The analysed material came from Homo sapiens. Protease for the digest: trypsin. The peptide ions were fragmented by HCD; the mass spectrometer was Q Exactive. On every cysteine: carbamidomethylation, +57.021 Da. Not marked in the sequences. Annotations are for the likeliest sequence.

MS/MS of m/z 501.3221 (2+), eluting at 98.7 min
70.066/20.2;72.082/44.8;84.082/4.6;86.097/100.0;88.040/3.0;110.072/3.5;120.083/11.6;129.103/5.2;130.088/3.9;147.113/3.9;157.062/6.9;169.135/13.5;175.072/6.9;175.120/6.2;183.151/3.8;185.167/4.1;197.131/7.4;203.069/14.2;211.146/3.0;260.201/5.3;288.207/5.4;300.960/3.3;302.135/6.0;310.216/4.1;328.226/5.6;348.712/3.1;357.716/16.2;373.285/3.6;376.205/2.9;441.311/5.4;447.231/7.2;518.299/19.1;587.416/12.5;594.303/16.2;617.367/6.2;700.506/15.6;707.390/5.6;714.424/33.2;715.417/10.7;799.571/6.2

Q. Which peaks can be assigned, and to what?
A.
y1 +K	147.113
y2 +I	260.201
y3 +L	373.285
y5 +TL	587.416
y6 +L	700.506
y7 +V	799.571
b2 +SD	203.069
b3 +V	302.135
y1-H2O	129.103
y1-NH3	130.088
a2	175.072
internal-LTL-H2O	310.216
internal-LTL	328.226
internal-LTLL	441.311
imm V	72.082
imm K-NH3	84.082
imm L/I	86.097
imm D	88.040

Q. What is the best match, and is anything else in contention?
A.
* SDVLTLLIK, probability 99%